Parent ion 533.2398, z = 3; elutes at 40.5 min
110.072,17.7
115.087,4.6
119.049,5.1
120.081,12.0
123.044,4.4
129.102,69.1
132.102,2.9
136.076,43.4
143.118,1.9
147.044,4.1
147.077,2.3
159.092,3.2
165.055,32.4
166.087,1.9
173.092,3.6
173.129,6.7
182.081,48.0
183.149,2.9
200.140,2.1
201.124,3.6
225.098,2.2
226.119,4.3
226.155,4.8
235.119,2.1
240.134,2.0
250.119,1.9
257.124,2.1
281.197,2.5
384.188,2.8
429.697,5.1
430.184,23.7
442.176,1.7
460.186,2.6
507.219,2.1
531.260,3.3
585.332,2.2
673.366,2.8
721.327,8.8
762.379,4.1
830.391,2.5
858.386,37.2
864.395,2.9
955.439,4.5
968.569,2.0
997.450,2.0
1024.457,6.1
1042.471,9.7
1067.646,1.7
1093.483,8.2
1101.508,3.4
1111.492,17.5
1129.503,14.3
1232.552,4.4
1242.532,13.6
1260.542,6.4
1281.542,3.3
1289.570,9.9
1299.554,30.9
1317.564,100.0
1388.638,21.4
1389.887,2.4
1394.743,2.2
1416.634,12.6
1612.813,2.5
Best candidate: SSFRQDHPSSMGVY
Certainty: 99%
PTMs: none; Calculated mass: 1596.6991 Da; Precursor error: -1.0 ppm; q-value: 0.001; Source protein: RNA-binding protein EWS (EWSR1, Q01844); Position in protein: 265-278; Organism: Homo sapiens; Observed mass: 1596.698 Da
Ion assignments:
b12: 1317.564
y1: 182.081
Y immonium: 136.076
b7: 858.386
b12-H2O: 1299.554
a13: 1388.638
H immonium: 110.072
b10-H2O: 1111.492
b10: 1129.503
b11-H2O: 1242.532
b13: 1416.634
F immonium: 120.081
a12: 1289.570
b9: 1042.471
b6: 721.327
b11: 1260.542
b9-H2O: 1024.457
b7++: 429.697
b8: 955.439
a11: 1232.552
a10: 1101.508
int PSSMG: 460.186
a7: 830.391
a2: 147.077
int HP: 235.119
Probable co-eluting peptide: KNYLSMNKYKVSYKGPGPG, 4+, precursor 533.53. Ions: y2 173.092, y5 384.188, y8 762.379, y13 1394.743, y15 1612.813

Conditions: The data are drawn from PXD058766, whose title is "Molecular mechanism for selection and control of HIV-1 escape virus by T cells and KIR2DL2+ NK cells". Species listed for the study: Homo sapiens and Human immunodeficiency virus 1. The sample: strain: CD4.221-C*12:02; material: B lymphoblastoid cells; treatment: HIV-1 NL4-3 PolV472A infection; genotype: virus Pol V472A mutant; time: 3 days post infection; extract: HLA class I peptides (W6/32 immunoprecipitation); fraction: even fraction pool. The spectra come from peptides that were not subjected to protease digestion. The spectra were recorded on Q Exactive HF.